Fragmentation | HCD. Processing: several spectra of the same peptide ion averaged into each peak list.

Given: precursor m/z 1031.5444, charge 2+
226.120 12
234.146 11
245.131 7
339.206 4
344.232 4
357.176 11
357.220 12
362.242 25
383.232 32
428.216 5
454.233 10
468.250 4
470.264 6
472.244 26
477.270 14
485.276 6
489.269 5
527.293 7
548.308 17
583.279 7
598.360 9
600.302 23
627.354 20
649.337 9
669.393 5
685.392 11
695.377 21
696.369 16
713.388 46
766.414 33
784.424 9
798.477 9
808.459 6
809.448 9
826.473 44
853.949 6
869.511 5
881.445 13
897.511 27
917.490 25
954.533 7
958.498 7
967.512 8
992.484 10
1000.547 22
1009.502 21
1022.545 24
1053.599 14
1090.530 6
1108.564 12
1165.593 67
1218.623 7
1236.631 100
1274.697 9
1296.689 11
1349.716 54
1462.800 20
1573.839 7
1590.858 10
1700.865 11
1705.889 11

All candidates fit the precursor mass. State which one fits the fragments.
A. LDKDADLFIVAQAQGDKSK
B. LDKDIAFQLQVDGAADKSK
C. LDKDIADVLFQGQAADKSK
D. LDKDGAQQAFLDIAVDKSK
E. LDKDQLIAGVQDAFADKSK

LDKDQLIAGVQDAFADKSK, labeled E.

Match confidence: confident
Peak identities: 234.146 [y2], 362.242 [y3], 477.270 [y4], 548.308 [y5], 695.377 [y6], 766.414 [y7], 881.445 [y8], 1009.502 [y9], 1108.564 [y10], 1165.593 [y11], 1236.631 [y12], 1349.716 [y13], 1462.800 [y14], 1590.858 [y15], 1705.889 [y16], 917.490 [y17^2], 357.220 [b3], 472.244 [b4], 600.302 [b5], 713.388 [b6], 826.473 [b7], 897.511 [b8], 954.533 [b9], 1053.599 [b10], 1296.689 [b12], 1700.865 [b16], 958.498 [b18^2], 344.232 [y3-18], 992.484 [y9-17], 1218.623 [y12-18], 1573.839 [y15-17], 339.206 [b3-18], 454.233 [b4-18], 808.459 [b7-18], 809.448 [b7-17], 685.392 [a6], 798.477 [a7], 869.511 [a8], 1022.545 [p-18^2], 357.176 [int(DQL)], 470.264 [int(DQLI)], 485.276 [int(KDQL)], 696.369 [y6 13C]